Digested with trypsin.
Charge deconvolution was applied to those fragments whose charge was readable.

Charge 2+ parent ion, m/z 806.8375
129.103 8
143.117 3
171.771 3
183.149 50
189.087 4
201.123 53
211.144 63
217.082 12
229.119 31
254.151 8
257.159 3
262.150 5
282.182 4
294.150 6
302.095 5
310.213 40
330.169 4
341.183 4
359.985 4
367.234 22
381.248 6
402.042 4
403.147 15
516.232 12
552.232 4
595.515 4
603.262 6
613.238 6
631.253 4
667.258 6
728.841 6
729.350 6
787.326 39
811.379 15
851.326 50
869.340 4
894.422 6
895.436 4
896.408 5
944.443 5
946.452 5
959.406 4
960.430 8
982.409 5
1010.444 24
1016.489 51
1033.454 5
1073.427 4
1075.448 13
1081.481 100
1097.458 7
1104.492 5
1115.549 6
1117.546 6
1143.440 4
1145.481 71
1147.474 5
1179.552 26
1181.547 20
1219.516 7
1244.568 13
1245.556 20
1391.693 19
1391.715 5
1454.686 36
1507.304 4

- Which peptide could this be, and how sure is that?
    DLTDADLW(ox)DEEM(ox)K [probable]

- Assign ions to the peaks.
  129.103 y1-H2O, 201.123 a2, 229.119 b2, 294.150 y2, 330.169 b3, 516.232 b5, 552.232 y4, 603.262 a6, 613.238 b6-H2O, 631.253 b6, 667.258 y5, 851.326 y6-H2O, 869.340 y6, 982.409 y7, 1033.454 y8-CH4SO, 1097.458 y8, 1104.492 y9-CH4SO, 1219.516 y10-CH4SO

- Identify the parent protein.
  Ribonucleoside-diphosphate reductase (LOC113497121, A0A7E5VVK6, Trichoplusia ni), residues 651 to 663.

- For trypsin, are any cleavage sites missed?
  It has none.